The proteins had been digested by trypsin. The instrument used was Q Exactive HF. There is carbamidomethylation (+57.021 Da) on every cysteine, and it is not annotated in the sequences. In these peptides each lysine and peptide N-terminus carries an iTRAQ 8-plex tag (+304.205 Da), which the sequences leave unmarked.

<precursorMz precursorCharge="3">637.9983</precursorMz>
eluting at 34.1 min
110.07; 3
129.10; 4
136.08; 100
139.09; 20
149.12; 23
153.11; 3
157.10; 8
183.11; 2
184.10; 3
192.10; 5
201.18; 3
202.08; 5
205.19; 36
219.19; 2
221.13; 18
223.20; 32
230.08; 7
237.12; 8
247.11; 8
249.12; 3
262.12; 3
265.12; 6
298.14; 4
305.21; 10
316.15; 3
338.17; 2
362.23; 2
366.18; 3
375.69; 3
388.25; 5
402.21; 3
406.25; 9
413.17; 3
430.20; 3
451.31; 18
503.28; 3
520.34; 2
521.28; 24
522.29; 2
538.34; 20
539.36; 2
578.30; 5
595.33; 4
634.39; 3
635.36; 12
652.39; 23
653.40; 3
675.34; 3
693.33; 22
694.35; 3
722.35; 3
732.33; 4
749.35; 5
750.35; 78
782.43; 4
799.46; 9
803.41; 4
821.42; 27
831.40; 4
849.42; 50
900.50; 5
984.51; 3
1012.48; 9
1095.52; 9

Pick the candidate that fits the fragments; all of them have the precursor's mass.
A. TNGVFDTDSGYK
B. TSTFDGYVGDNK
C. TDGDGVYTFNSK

(C)
The b and y ion matches total 2 for A, 2 for B and 12 for C.

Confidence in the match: high
Assignments: 129.10 int(GV-CO); 136.08 Y immonium; 157.10 int(GV); 221.13 int(TF-CO); 249.12 int(TF); 305.21 intact tag; 406.25 b_1; 451.31 y_1; 520.34 y_2-H2O; 521.28 b_2; 538.34 y_2; 578.30 b_3; 635.36 y_3-NH3; 652.39 y_3; 693.33 b_4; 722.35 a_5; 732.33 b_5-H2O; 750.35 b_5; 782.43 y_4-NH3; 799.46 y_4; 821.42 a_6; 831.40 b_6-H2O; 849.42 b_6; 900.50 y_5; 1012.48 b_7; 1095.52 b_8-H2O